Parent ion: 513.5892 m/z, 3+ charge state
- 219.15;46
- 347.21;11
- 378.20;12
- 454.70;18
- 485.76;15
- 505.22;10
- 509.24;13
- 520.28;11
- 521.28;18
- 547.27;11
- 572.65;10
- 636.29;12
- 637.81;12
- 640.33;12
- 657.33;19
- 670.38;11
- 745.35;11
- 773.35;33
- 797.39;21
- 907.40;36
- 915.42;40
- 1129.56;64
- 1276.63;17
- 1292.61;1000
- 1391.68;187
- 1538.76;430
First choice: FVYK(+86.04)EEHPFEK
Probability: 0.90
Mods: hydroxyisobutyrylation on K4 | Formula: C74H103N15O21 | Calculated mass: 1537.7453 Da | Error: +0.3 ppm | Intensity explained: 88% | Bond coverage: 6 of 10 | Source protein: Gamma-aminobutyric acid receptor-associated protein (Gabarap, Q9DCD6) | Residues: 3-13 | Taxon: Mus musculus | Order taken from the database: P8-K11
Interpreted peaks: 219.15 is a2, 378.20 is int(YK(+86.04)), 520.28 is y4, 636.29 is int(YK(+86.04)EE), 637.81 is y9-H2O^2+, 657.33 is y5, 915.42 is y7, 1129.56 is y8, 1292.61 is y9, 1391.68 is y10, 1538.76 is precursor

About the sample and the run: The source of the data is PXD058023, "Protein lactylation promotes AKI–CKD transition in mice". Organism: Mus musculus. Experimental condition: material: kidney. The proteins had been digested by trypsin. The instrument was timsTOF Pro. Multiply charged fragments may be listed at their singly charged m/z, since the data were charge-deconvoluted.